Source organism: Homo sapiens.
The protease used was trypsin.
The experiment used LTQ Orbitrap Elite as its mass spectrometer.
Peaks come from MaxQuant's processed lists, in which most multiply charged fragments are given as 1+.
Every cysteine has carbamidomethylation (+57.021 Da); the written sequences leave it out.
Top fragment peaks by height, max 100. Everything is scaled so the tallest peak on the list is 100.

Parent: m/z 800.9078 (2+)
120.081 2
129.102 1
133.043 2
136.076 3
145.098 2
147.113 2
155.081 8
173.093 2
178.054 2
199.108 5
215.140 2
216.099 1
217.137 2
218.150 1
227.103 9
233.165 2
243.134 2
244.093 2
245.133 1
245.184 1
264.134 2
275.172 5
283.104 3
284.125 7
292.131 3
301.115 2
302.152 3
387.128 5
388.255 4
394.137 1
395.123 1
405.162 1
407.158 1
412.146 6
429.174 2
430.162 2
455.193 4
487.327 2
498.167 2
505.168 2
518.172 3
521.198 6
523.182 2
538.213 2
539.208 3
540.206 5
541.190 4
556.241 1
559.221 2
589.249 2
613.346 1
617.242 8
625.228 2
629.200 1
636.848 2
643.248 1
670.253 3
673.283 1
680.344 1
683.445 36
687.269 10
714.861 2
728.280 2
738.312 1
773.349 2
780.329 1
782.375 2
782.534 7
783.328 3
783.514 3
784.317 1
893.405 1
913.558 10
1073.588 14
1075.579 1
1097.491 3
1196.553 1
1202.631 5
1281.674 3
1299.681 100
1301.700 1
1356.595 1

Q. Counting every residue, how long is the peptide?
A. 15 amino acid residues.

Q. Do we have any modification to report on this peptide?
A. None to report.

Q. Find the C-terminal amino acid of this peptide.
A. It is lysine (K).

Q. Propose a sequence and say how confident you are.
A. {"ATEPECMVPVVLGAK": "99%"}

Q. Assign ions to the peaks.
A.
y1: 147.113
y2: 218.150
y3: 275.172
y4: 388.255
y5: 487.327
y7: 683.445
y9: 913.558
y10: 1073.588
y11: 1202.631
y12: 1299.681
y13++: 714.861
b2: 173.093
y1-H2O: 129.102
y12-H2O: 1281.674
b2-H2O: 155.081
b3-H2O: 284.125
b6-H2O: 670.253
a2: 145.098
EP-CO internal: 199.108
EP internal: 227.103
PECM internal: 518.172
PECMV internal: 617.242
immonium C(cam): 133.043

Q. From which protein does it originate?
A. Regulator of nonsense transcripts 1 (UPF1, Q92900), residues 652 to 666.

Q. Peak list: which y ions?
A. y1, y2, y3, y4, y5, y7, y9, y10, y11, y12 and y13.